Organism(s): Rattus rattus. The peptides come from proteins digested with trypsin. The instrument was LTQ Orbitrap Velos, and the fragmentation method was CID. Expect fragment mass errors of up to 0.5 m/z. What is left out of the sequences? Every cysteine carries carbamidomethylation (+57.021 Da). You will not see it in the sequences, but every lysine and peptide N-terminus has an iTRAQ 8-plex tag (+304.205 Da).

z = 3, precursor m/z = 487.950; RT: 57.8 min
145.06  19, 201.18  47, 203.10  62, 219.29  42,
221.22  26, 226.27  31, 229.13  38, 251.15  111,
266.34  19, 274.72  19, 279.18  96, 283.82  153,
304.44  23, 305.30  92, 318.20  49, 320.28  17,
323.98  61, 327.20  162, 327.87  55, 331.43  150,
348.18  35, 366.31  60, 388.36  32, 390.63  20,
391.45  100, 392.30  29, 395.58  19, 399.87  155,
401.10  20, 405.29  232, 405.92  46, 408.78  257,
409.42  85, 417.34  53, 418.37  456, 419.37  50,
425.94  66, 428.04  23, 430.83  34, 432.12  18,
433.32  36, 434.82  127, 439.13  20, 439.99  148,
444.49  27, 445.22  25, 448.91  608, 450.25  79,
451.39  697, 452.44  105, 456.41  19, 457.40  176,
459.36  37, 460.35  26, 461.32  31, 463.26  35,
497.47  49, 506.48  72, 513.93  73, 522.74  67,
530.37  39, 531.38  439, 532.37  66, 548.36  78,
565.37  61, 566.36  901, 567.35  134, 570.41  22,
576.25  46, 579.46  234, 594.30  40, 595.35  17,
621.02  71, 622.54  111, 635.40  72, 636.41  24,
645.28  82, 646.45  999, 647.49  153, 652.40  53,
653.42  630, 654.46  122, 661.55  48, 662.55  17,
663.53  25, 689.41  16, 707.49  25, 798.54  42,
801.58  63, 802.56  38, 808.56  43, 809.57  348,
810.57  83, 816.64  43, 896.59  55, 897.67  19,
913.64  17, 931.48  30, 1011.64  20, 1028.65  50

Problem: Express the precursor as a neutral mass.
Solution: 1460.828 Da, where the mass equals 3 times (m/z − 1.00728).

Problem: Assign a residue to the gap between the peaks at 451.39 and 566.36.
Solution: Observed 114.97, residue mass 115.03, matched to aspartate (D).

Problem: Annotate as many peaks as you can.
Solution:
m/z 451.39: y1 +K
m/z 566.36: y2 +D
m/z 283.82: y2 2+
m/z 653.42: y3 +S
m/z 327.20: y3 2+
m/z 408.78: y4 2+ +Y
m/z 931.48: y5 +D
m/z 418.37: b1 +L
m/z 531.38: b2 +L
m/z 646.45: b3 +D
m/z 809.57: b4 +Y
m/z 405.29: b4 2+
m/z 896.59: b5 +S
m/z 448.91: b5 2+
m/z 1011.64: b6 +D
m/z 433.32: y1-H2O
m/z 548.36: y2-H2O
m/z 635.40: y3-H2O
m/z 399.87: y4-H2O 2+
m/z 457.40: y5-H2O 2+
m/z 439.99: b5-H2O 2+
m/z 419.37: b1 isotope
m/z 452.44: y1 isotope
m/z 532.37: b2 isotope
m/z 567.35: y2 isotope
m/z 647.49: b3 isotope
m/z 654.46: y3 isotope
m/z 810.57: b4 isotope
m/z 897.67: b5 isotope

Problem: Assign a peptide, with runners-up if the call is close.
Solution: LLDYSDK
Estimated confidence: 0.99